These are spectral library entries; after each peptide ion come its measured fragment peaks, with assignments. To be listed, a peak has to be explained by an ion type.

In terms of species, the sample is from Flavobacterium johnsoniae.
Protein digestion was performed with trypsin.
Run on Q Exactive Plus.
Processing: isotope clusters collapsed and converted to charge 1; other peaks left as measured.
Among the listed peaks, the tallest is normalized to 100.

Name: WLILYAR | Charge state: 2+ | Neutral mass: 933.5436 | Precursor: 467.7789
(86.097, 36) imm. L/I
(136.075, 3) imm. Y
(159.092, 31) imm. W
(175.119, 9) y1
(199.181, 3) internal-LI-CO
(227.173, 5) internal-LI
(272.176, 57) a2
(300.170, 20) b2
(392.196, 5) y3-NH3
(409.218, 12) y3
(522.302, 38) y4
(635.386, 100) y5
(748.471, 42) y6
END
Match confidence: very strong, 99%

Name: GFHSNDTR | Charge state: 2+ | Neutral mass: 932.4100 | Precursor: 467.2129
(87.056, 6) imm. N
(110.072, 60) imm. H
(120.081, 12) imm. F
(175.118, 9) y1
(177.102, 22) a2
(276.166, 100) y2
(324.145, 18) b3-H2O
(342.156, 13) b3
(356.160, 9) y6-H2O++
(438.699, 8) y7++
(454.166, 20) internal-HSND
(505.236, 13) y4
(592.268, 61) y5
(658.256, 16) b6
(729.325, 50) y6
END
Match confidence: very strong, 99%

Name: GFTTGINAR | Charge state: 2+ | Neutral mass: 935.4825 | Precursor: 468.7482
(74.061, 26) imm. T
(86.097, 73) imm. L/I
(120.081, 65) imm. F
(175.107, 8) internal-TT-CO
(175.120, 14) y1
(177.102, 94) a2
(185.092, 17) internal-TT-H2O
(203.102, 8) internal-TT
(205.097, 32) b2
(288.133, 8) b3-H2O
(306.144, 8) b3
(357.697, 13) y7-H2O++
(360.196, 18) y3
(459.740, 9) precursor-H2O++
(473.284, 10) y4
(530.304, 100) y5
(631.353, 67) y6
(732.400, 72) y7
END
Match confidence: very strong, 99%

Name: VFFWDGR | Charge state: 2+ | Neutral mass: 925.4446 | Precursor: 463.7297
(72.081, 52) imm. V
(120.081, 85) imm. F
(159.092, 4) imm. W
(175.118, 4) y1
(219.148, 72) a2
(232.140, 43) y2
(247.144, 24) b2
(306.159, 4) internal-FW-CO
(334.155, 3) internal-FW
(340.659, 3) y5++
(347.167, 14) y3
(533.245, 34) y4
(680.312, 100) y5
(827.379, 25) y6
END
Match confidence: very strong, 99%